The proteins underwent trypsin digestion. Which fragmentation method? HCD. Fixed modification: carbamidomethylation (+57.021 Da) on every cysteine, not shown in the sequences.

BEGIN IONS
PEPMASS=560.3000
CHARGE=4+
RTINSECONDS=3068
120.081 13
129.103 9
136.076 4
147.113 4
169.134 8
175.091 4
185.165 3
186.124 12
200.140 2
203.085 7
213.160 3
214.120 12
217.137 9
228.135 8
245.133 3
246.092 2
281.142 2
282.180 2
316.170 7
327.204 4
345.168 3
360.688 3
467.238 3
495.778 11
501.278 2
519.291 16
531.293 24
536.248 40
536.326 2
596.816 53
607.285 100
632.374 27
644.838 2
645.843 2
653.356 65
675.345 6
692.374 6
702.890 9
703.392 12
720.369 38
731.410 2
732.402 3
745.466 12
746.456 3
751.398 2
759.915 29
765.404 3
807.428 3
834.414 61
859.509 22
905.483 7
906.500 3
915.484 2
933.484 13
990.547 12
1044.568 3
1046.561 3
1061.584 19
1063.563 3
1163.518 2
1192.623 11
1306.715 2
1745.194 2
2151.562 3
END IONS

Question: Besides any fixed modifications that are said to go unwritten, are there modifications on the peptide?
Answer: No modifications to list.

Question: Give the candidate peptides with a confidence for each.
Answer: RTYDALNVLMAMNIISREK
Match confidence: confident
Other candidates: none in contention

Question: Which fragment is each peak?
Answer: 129.103 y1-18 | 136.076 immonium Y | 147.113 y1 | 175.091 internal-MA-28 | 185.165 internal-VL-28 | 186.124 internal-NV-28 | 200.140 internal-LN-28 | 203.085 internal-MA | 213.160 internal-VL | 214.120 internal-NV | 217.137 internal-LM-28 | 228.135 internal-LN | 245.133 internal-LM | 246.092 internal-MN | 316.170 internal-LMA | 327.204 internal-LNV | 360.688 b6^2+ | 495.778 y8^2+ | 501.278 y4-18 | 519.291 y4 | 531.293 y9^2+ | 536.248 b4 | 596.816 y10^2+ | 607.285 b5 | 632.374 y5 | 644.838 y11-17^2+ | 653.356 y11^2+ | 692.374 a6 | 702.890 y12^2+ | 703.392 y12^2+ 13C | 720.369 b6 | 745.466 y6 | 751.398 y13-17^2+ | 759.915 y13^2+ | 834.414 b7 | 859.509 y7 | 905.483 a8 | 915.484 b8-18 | 933.484 b8 | 990.547 y8 | 1044.568 y9-17 | 1046.561 b9 | 1061.584 y9 | 1192.623 y10

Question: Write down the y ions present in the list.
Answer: y1, y4, y5, y6, y7, y8, y9, y10, y11, y12 and y13.